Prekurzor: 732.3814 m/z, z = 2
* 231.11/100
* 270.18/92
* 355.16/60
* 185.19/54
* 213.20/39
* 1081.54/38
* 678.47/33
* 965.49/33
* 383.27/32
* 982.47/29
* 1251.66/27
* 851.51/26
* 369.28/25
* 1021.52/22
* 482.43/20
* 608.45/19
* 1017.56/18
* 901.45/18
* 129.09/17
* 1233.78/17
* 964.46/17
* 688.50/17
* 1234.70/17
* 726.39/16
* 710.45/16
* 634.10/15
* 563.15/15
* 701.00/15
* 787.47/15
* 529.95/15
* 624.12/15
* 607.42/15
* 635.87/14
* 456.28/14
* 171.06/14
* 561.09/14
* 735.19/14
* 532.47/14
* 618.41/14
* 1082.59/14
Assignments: y2 at 231.11, y5 at 563.15, y6 at 726.39, y8 at 982.47, y9 at 1081.54, y11 at 1251.66, b2 at 213.20, b3 at 270.18, b4 at 383.27, b5 at 482.43, b8 at 901.45, b11 at 1233.78, y8-H2O at 964.46, y9-H2O++ at 532.47, a2 at 185.19, a7 at 710.45, y9 M+1 at 1082.59, b11 M+1 at 1234.70
Proposed peptides:
1) VIGIVQQYKGM[+15.9949]PD (99%)
Mods: oxidation on M11 | Formula: C65H106N16O20S | Theoretical neutral mass: 1462.7490 Da | Precursor error: -0.5 ppm | Share of listed intensity explained: 56% | Bond coverage: 7 of 12 | Source protein: ABC transporter related (Ccel_0966, B8I968) | Organism: Ruminiclostridium cellulolyticum | Cleavage: one end was not made by the enzyme

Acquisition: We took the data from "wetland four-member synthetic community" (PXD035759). Recorded for this sample: organism: Ruminiclostridium cellulolyticum + Desulfovibrio vulgaris + Methanospirillum hungatei + Methanosaeta concilii; strain: H10 + Hildenborough + JF-1 + GP6; material: cells (quad-culture cell pellet); medium: modified VM medium with 10 g/L cellulose. The enzyme used for digestion was trypsin. Mass spectrometer LTQ Orbitrap Elite, fragmentation HCD. Expect fragment mass errors of up to 0.5 m/z.